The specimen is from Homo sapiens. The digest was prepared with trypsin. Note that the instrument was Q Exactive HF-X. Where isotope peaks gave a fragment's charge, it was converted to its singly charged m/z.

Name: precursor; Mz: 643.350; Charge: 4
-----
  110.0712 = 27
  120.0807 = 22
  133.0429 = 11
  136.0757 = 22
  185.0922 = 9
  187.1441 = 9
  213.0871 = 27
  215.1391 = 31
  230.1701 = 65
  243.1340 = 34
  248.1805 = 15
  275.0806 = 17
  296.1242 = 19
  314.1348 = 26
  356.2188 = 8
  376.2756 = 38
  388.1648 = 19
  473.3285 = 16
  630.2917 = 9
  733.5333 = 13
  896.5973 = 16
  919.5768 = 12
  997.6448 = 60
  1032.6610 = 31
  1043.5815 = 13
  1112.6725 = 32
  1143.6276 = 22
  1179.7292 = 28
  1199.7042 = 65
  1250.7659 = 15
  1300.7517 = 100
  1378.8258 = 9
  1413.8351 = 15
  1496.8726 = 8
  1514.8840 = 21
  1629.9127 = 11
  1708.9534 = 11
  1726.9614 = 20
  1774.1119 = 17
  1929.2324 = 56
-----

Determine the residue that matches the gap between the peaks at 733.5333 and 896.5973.
A gap of 163.0640 fits tyrosine (Y), residue mass 163.0633.

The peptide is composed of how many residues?
Residues: 18.

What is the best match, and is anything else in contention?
{"LEIC(cam)NLTPDTLTSDTYK(tmt)K(tmt)": "confident, 99%"}

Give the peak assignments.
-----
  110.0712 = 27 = ?
  120.0807 = 22 = ?
  133.0429 = 11 = imm. C(cam)
  136.0757 = 22 = imm. Y
  185.0922 = 9 = int(PD-CO)
  187.1441 = 9 = ?
  213.0871 = 27 = int(PD)
  215.1391 = 31 = a2
  230.1701 = 65 = intact tag
  243.1340 = 34 = b2
  248.1805 = 15 = ?
  275.0806 = 17 = int(C(cam)N)
  296.1242 = 19 = int(TPD-H2O)
  314.1348 = 26 = int(TPD)
  356.2188 = 8 = b3
  376.2756 = 38 = y1
  388.1648 = 19 = int(IC(cam)N)
  473.3285 = 16 = ?
  630.2917 = 9 = b5
  733.5333 = 13 = y2
  896.5973 = 16 = y3
  919.5768 = 12 = ?
  997.6448 = 60 = y4
  1032.6610 = 31 = ?
  1043.5815 = 13 = ?
  1112.6725 = 32 = y5
  1143.6276 = 22 = ?
  1179.7292 = 28 = ?
  1199.7042 = 65 = y6
  1250.7659 = 15 = ?
  1300.7517 = 100 = y7
  1378.8258 = 9 = ?
  1413.8351 = 15 = y8
  1496.8726 = 8 = y9-H2O
  1514.8840 = 21 = y9
  1629.9127 = 11 = y10
  1708.9534 = 11 = y11-H2O
  1726.9614 = 20 = y11
  1774.1119 = 17 = ?
  1929.2324 = 56 = ?
-----

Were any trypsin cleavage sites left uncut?
1, namely after K17.